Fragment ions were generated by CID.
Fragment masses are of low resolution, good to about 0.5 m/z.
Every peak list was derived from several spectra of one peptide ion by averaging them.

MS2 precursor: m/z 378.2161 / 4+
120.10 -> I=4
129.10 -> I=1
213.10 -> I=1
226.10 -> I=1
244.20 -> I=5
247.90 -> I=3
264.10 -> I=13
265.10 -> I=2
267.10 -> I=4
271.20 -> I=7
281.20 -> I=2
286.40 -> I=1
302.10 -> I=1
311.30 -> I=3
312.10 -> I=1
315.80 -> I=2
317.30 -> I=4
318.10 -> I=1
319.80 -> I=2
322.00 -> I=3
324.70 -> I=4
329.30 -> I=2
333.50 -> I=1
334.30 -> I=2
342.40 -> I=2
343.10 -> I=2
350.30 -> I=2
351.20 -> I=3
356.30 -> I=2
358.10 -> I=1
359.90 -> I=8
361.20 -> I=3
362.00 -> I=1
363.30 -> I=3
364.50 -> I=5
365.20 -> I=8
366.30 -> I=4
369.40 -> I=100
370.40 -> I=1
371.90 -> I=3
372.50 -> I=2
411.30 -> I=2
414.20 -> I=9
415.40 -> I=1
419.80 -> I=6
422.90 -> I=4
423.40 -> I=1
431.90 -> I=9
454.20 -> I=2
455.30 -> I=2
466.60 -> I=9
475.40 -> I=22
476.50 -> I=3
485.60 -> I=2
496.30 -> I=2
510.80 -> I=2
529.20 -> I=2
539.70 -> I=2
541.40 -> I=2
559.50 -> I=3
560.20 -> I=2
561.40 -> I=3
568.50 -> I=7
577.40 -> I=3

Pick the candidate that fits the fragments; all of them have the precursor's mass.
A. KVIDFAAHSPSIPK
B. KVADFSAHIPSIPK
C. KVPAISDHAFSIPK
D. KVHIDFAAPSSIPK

Selected: B, KVADFSAHIPSIPK. The b and y ions that match come to 10 for A, 19 for B, 8 for C and 10 for D.

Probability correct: 0.99
Fragment matches:
  475.40 y9^2+
  431.90 y8^2+
  414.20 b4
  466.60 y9-18^2+ or y9-17^2+
  244.20 y2
  120.10 imm(F)
  577.40 b11^2+
  561.40 b5
  415.40 b4 isotope